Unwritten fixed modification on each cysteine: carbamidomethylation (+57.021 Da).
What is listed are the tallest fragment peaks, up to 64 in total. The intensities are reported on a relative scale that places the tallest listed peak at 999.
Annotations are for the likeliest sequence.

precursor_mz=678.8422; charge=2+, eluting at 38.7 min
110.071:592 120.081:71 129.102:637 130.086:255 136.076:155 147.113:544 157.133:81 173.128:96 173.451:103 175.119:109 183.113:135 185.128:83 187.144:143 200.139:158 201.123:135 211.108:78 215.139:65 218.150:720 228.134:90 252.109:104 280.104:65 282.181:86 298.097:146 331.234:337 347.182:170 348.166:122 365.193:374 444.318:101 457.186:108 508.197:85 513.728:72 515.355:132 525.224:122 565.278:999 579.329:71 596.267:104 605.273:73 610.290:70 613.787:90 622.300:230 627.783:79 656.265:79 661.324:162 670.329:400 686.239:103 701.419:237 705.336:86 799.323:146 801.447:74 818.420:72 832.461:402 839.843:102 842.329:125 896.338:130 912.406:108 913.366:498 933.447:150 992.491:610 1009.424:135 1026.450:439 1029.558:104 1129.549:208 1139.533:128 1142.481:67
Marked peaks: 147.11 y1 +K; 218.15 y2 +A; 331.23 y3 +L; 444.32 y4 +L; 515.36 y5 +A; 701.42 y7 +GE; 832.46 y8 +M; 992.49 y9 +C; 1129.55 y10 +H; 565.28 y10^2; 622.30 y11^2 +N; 228.13 b2 +LN; 365.19 b3 +H; 525.22 b4 +C; 656.27 b5 +M; 842.33 b7 +GE; 913.37 b8 +A; 457.19 b8^2; 1026.45 b9 +L; 513.73 b9^2; 1139.53 b10 +L; 129.10 y1-H2O; 130.09 y1-NH3; 201.12 y2-NH3; 613.79 y11-NH3^2; 211.11 b2-NH3; 347.18 b3-H2O; 348.17 b3-NH3; 508.20 b4-NH3; 896.34 b8-NH3; 1009.42 b9-NH3; 200.14 a2; 670.33 precursor-NH3^2; 157.13 internal AL-CO; 185.13 internal AL; 252.11 internal NH; 298.10 internal HC; 110.07 imm H
Interpretation: LNHCMGEALLAK - 0.99
Calculated mass: 1355.6690 Da
Precursor error: +0.6 ppm
Explained intensity: 79%
Backbone bonds with an ion: 10 of 11
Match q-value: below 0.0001
Protein: Tryptophan synthase beta chain (trpB2, A0AA86APW8)
Location: 97-108
Observed mass: 1355.670 Da

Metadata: Species in the dataset: Sulfurospirillum multivorans and Sulfurospirillum cavolei NBRC 109482. Sample conditions: material: cells; extract: crude extract, short SDS gel cleanup. Digestion enzyme: trypsin. MS2 spectra: HCD, acquired on Orbitrap Fusion.